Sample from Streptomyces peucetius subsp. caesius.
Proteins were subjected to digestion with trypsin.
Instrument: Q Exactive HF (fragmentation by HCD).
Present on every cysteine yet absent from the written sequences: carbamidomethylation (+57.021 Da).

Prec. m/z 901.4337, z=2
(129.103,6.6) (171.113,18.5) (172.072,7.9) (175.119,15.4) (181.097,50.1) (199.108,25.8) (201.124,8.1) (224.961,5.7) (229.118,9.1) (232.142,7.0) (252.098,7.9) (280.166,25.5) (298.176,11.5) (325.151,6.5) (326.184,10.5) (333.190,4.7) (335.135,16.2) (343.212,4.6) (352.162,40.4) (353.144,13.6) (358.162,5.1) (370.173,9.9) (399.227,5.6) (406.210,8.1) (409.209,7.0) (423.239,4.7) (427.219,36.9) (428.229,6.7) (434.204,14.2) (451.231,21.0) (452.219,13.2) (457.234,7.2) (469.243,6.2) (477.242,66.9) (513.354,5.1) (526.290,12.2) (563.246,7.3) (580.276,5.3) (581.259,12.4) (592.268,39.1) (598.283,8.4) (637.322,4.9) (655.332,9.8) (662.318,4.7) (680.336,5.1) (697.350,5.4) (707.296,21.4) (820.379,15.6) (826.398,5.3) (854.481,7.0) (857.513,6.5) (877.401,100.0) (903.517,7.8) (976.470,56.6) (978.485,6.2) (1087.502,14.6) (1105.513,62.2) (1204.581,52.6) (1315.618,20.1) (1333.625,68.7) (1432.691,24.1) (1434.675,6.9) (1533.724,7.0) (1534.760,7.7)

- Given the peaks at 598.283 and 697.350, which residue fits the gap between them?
  They sit 99.067 apart, and that matches valine (V) (residue mass 99.068).

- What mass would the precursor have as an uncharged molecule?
  1800.853 Da, i.e. (m/z − 1.00728) × 2.

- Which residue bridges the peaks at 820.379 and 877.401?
  Peak-to-peak difference 57.022; matches glycine (G), residue mass 57.021.

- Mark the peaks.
  - internal-GL, 171.113
- b2, 172.072
- y1, 175.119
- internal-PT-H2O, 181.097
- internal-PT, 199.108
- internal-TV, 201.124
- internal-VE, 229.118
- y2, 232.142
- b3-NH3, 252.098
- internal-PTV-H2O, 280.166
- internal-PTV, 298.176
- y3, 333.190
- b4-H2O, 352.162
- b4-NH3, 353.144
- internal-EVE, 358.162
- b4, 370.173
- internal-EVGL, 399.227
- internal-PTVE, 427.219
- b5-H2O, 451.231
- b5-NH3, 452.219
- b5, 469.243
- y5, 477.242
- internal-PTVEV, 526.290
- b6-H2O, 580.276
- b6-NH3, 581.259
- y6, 592.268
- b6, 598.283
- internal-PTVEVE, 655.332
- b7, 697.350
- y7, 707.296
- y8, 820.379
- b8, 826.398
- y9, 877.401
- y10, 976.470
- y11-H2O, 1087.502
- y11, 1105.513
- y12, 1204.581
- y13-H2O, 1315.618
- y13, 1333.625
- y14, 1432.691

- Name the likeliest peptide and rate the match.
  GNPTVEVEVGLDDGSTGR [99%]

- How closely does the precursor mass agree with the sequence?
  Referenced to the computed m/z of 901.4318, the error is +2.1 ppm.

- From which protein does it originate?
  Enolase (eno, A0ABY6I711), residues 19 to 36.

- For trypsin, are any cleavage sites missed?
  No missed sites.

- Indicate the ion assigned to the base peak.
  m/z 877.401, ion y9, the last 9 residues (GLDDGSTGR), charge 1+.